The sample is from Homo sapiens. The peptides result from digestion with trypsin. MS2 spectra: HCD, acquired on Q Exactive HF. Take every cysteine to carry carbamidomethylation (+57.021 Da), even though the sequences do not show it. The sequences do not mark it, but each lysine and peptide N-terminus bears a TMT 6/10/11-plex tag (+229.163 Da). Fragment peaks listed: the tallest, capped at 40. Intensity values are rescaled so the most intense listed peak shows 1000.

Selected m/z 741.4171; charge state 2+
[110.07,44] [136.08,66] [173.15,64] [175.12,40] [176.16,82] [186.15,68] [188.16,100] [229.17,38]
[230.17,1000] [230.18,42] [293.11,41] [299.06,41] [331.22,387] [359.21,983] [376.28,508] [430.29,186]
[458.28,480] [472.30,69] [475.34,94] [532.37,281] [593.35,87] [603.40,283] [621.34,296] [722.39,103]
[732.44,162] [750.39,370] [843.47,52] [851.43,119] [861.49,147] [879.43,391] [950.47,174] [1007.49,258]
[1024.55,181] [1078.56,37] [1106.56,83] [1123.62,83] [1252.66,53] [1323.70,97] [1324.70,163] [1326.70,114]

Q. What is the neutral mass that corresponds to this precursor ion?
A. (m/z − 1.00728) × 2 = 1480.820 Da.

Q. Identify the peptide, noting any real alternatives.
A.
- EVYEEAGVK | 99%

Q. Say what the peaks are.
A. immonium Y at 136.08; tag ion at 230.17; int. YE at 293.11; a1 at 331.22; b1 at 359.21; y1 at 376.28; a2 at 430.29; b2 at 458.28; y2 at 475.34; y3 at 532.37; a3 at 593.35; y4 at 603.40; b3 at 621.34; a4 at 722.39; y5 at 732.44; b4 at 750.39; y6-H2O at 843.47; a5 at 851.43; y6 at 861.49; b5 at 879.43; b6 at 950.47; b7 at 1007.49; y7 at 1024.55; a8 at 1078.56; b8 at 1106.56; y8 at 1123.62

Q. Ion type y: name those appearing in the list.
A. y1, y2, y3, y4, y5, y6, y7 and y8.

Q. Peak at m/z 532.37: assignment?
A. The signal at m/z 532.37 corresponds to y3, namely the last 3 residues (GVK), charge 1+.

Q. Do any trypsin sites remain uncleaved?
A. It has none.